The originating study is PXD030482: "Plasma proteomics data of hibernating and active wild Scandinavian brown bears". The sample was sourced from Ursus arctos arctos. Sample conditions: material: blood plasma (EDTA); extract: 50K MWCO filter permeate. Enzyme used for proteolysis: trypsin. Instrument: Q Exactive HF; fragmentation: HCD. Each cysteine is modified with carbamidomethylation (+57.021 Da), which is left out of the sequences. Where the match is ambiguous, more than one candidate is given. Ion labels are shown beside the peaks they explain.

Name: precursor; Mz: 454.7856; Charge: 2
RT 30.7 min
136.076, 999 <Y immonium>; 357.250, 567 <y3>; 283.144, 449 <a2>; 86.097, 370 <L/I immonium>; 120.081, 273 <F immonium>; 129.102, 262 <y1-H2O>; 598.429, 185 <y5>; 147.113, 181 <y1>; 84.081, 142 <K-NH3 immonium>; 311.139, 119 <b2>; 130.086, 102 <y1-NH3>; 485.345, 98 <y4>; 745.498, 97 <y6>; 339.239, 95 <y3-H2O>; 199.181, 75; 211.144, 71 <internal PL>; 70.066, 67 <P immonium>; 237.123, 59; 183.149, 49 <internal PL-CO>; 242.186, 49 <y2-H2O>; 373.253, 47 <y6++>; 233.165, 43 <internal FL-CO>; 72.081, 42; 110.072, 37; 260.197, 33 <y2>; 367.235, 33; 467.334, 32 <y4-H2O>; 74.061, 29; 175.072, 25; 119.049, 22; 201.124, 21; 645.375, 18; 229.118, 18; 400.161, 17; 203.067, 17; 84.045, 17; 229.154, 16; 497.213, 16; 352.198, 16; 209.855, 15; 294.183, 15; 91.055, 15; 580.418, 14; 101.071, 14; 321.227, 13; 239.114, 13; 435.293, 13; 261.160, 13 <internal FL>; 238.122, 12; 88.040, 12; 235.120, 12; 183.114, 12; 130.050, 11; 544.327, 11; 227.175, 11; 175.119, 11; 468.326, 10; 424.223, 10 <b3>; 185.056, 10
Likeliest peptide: YFLKPLK - near certain
Modifications: none
Formula: C47H73N9O9
Monoisotopic mass: 907.5531 Da
Precursor mass error: +3.9 ppm
Explained intensity: 86%
Bond coverage: 6 of 6
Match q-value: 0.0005
Specificity: one end was not made by the enzyme